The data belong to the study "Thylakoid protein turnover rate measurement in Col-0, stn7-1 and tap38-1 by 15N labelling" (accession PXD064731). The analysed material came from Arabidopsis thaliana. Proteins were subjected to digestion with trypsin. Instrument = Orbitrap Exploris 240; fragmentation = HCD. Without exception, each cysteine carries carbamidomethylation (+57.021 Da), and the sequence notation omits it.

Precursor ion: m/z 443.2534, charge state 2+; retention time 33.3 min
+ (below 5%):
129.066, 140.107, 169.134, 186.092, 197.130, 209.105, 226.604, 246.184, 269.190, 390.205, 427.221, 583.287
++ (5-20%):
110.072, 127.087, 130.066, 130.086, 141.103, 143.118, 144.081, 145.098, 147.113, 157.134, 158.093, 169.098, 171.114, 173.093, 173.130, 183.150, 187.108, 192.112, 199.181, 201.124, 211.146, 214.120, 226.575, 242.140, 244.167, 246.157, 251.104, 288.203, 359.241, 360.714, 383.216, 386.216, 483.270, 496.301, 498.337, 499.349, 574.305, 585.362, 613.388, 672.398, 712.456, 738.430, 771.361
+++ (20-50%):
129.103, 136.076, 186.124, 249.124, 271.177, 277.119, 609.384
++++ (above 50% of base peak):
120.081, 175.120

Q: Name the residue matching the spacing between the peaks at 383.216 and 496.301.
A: Difference 113.085, in line with leucine or isoleucine (L/I) (residue mass 113.084).

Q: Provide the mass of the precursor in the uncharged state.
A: 884.492 Da [(m/z − 1.00728) × 2].

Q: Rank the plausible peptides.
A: FELIHAR
Confidence: confident, 99%

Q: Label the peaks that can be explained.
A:
120.081 → Imm-F
175.120 → y1
249.124 → a2
609.384 → y5
277.119 → b2
383.216 → y3
496.301 → y4
738.430 → y6
158.093 → y1-NH3
110.072 → Imm-H
360.714 → y6-H2O^2
246.157 → y2
390.205 → b3
209.105 → internal HA

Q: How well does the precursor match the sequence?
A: The theoretical m/z is 443.2507, which gives an error of +6.1 ppm.